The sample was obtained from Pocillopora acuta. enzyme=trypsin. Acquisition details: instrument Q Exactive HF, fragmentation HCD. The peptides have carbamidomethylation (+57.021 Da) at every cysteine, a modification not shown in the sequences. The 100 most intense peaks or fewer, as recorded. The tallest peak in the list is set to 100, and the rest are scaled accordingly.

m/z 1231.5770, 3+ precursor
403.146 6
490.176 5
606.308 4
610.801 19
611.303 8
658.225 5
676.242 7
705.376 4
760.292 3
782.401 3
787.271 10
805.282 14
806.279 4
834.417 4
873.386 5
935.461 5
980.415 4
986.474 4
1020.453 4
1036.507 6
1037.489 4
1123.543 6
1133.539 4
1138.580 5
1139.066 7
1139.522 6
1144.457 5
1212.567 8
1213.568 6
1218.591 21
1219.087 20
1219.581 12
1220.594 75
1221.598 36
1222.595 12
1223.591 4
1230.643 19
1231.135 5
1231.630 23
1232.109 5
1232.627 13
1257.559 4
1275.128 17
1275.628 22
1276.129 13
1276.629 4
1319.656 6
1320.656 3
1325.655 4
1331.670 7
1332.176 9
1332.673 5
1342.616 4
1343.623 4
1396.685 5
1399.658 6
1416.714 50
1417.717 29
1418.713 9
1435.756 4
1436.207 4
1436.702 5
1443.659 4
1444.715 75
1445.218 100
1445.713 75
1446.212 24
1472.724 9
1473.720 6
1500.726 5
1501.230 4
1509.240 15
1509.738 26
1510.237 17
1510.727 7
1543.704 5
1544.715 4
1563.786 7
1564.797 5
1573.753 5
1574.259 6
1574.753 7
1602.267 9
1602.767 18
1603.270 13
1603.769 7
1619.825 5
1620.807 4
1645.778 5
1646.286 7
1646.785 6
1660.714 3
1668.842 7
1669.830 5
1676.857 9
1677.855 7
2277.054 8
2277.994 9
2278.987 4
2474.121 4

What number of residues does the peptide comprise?
A total of 34 residues.

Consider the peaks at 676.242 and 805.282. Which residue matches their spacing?
Observed 129.040, residue mass 129.043, matched to glutamate (E).

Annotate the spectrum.
606.308 [y5], 705.376 [y6], 834.417 [y7], 935.461 [y8], 1036.507 [y9], 1123.543 [y10], 1220.594 [y11], 610.801 [y11++], 1319.656 [y12], 1416.714 [y13], 1563.786 [y14], 782.401 [y14++], 1676.857 [y15], 1138.580 [y21++], 1218.591 [y22++], 1275.128 [y23++], 1331.670 [y24++], 1444.715 [y26++], 1509.240 [y27++], 1573.753 [y28++], 1602.267 [y29++], 1645.778 [y30++], 403.146 [b4], 490.176 [b5], 676.242 [b7], 805.282 [b8], 1144.457 [b11], 1257.559 [b12], 1660.714 [b15], 1436.207 [y26-NH3++], 658.225 [b7-H2O], 787.271 [b8-H2O], 611.303 [y11++ isotope], 806.279 [b8 isotope], 1219.087 [y22++ isotope], 1219.581 [y22++ 2nd isotope], 1221.598 [y11 isotope], 1222.595 [y11 2nd isotope], 1223.591 [y11 3rd isotope], 1275.628 [y23++ isotope], 1276.129 [y23++ 2nd isotope], 1276.629 [y23++ 3rd isotope], 1320.656 [y12 isotope], 1332.176 [y24++ isotope], 1332.673 [y24++ 2nd isotope], 1417.717 [y13 isotope], 1418.713 [y13 2nd isotope], 1436.702 [y26-NH3++ isotope], 1445.218 [y26++ isotope], 1445.713 [y26++ 2nd isotope], 1446.212 [y26++ 3rd isotope], 1509.738 [y27++ isotope], 1510.237 [y27++ 2nd isotope], 1510.727 [y27++ 3rd isotope], 1564.797 [y14 isotope], 1574.259 [y28++ isotope], 1574.753 [y28++ 2nd isotope], 1602.767 [y29++ isotope], 1603.270 [y29++ 2nd isotope], 1603.769 [y29++ 3rd isotope], 1646.286 [y30++ isotope], 1646.785 [y30++ 2nd isotope], 1677.855 [y15 isotope]

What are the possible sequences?
ATDDSGEEPEIICSRPSGDLFPVPSTTEVVCTAR (99%)

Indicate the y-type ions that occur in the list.
y5, y6, y7, y8, y9, y10, y11, y12, y13, y14, y15, y21, y22, y23, y24, y26, y27, y28, y29 and y30.